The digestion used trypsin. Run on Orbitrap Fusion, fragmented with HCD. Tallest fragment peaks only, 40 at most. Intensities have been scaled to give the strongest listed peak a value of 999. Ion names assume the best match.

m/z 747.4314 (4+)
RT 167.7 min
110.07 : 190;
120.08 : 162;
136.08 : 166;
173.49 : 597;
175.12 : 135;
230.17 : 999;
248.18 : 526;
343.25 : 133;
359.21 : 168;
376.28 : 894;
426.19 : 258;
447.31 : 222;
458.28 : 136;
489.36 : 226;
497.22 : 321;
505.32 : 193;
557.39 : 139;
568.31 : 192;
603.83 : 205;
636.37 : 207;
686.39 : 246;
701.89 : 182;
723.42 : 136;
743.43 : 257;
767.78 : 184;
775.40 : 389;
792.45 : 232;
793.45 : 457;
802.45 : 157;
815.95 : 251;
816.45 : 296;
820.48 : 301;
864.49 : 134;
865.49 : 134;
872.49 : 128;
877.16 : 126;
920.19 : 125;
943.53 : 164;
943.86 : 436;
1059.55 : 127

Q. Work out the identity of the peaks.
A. 120.08 [imm(F)], 230.17 [intact tag], 359.21 [b1], 376.28 [y1], 458.28 [b2], 505.32 [y2], 636.37 [b7^2], 686.39 [b4], 701.89 [b8^2], 723.42 [y4], 767.78 [y16^3], 815.95 [b10^2], 816.45 [b10^2 isotope], 820.48 [y5], 872.49 [b11^2]

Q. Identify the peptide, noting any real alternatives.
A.
* (tmt)-EVLDK(tmt)NNMVELLGPRPFAEK(tmt) (99%)